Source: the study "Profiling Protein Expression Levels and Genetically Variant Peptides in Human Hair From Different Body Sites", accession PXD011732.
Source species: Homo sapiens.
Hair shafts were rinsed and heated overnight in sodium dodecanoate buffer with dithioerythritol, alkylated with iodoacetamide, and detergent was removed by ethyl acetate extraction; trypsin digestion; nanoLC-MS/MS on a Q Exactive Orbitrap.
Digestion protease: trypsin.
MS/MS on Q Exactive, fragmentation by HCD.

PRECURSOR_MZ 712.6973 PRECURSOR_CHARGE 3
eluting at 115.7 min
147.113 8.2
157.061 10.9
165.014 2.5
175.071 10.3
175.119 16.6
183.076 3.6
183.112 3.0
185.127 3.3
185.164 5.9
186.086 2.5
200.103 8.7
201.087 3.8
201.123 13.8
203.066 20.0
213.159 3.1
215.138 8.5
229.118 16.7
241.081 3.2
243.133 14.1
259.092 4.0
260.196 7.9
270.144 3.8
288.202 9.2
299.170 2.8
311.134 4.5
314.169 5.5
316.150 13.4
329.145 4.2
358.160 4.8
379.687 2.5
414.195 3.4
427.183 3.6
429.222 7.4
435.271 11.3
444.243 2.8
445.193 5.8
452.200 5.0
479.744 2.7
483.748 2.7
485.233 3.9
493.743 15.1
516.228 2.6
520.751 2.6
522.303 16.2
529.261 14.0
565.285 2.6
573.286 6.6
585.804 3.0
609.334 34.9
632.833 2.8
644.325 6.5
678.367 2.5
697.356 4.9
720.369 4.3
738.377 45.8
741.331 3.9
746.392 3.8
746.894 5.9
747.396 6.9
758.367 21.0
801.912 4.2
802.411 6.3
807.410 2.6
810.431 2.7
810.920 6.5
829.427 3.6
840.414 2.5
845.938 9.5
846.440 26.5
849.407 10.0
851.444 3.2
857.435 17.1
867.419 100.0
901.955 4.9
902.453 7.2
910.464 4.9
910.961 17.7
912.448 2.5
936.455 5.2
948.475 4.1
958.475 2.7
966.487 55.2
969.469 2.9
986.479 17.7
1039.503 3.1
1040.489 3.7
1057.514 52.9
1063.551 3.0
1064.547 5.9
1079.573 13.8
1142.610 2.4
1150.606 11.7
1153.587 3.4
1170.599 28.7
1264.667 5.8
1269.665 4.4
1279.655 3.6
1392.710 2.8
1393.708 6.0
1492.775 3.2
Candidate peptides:
  KSDLEANVEALVEESSFLR (confidence 0.99)
Modified residues: none
Formula: C92H150N24O34
Calculated mass: 2135.0746 Da
Precursor error: -2.1 ppm
Bonds covered: 15 of 18
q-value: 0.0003
From protein: Keratin, type II cuticular Hb5 (KRT85, P78386)
Stretches of unproven order: K1-L4
Interpreted peaks:
mz,ion
867.419,y7+
966.487,y8+
1057.514,b10+
738.377,y6+
609.334,y5+
1170.599,b11+
758.367,b7+
203.066,internal SD
986.479,b9+
857.435,b8+
229.118,internal DL
175.119,y1+
522.303,y4+
493.743,b9++
243.133,internal LE
529.261,b10++
1079.573,y9+
201.123,internal DL-CO
316.150,internal SDL
1150.606,y10+
435.271,y3+
157.061,internal SS-H2O
175.071,internal SS
849.407,y7-H2O+
288.202,y2+
215.138,internal LE-CO
429.222,b8++
573.286,b5+
644.325,b6+
185.164,internal LV-CO
445.193,internal SDLE
314.169,internal LEA
358.160,internal DLE
1269.665,b12+
720.369,y6-H2O+
948.475,y8-H2O+
259.092,internal EE
485.233,b9-NH3++
201.087,internal EA
1040.489,b10-NH3+
1279.655,y11+
183.076,internal EA-H2O
414.195,internal EANV
185.127,internal AL
1492.775,y13+
241.081,internal EE-H2O
213.159,internal LV
1039.503,b10-H2O+
585.804,b11++
444.243,b4+
483.748,y8++
520.751,b10-NH3++
379.687,b7++
840.414,b8-NH3+
186.086,internal AN
1142.610,a11+